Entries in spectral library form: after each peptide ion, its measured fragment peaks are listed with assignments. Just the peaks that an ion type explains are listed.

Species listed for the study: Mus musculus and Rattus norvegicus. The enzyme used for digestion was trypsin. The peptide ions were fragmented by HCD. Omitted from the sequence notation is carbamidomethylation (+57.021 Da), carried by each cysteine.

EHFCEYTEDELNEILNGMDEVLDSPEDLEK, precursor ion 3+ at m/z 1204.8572
120.080 150 imm F
129.102 162 y1-H2O
136.075 328 imm Y
147.112 196 y1
228.134 149 int. LN
244.092 370 int. NE
245.076 196 int. ED
258.142 151 y2-H2O
267.109 274 b2
285.153 142 int. LNG
357.175 336 y6-NH3(2+)
429.162 150 int. DSPE
470.264 140 int. LNEI
504.264 219 y4
670.740 249 b10(2+)
730.359 846 y6
817.392 999 y7
840.313 241 b13-NH3(2+)
848.829 691 b13(2+)
866.312 227 b6
932.418 853 y8
1045.503 987 y9
1046.493 381 y9+i
1144.569 255 y10
1211.416 195 b9
1273.603 180 y11
1340.460 236 b10
1388.645 436 y12
1453.556 390 b11
1454.542 286 b11+i
Certainty: 99%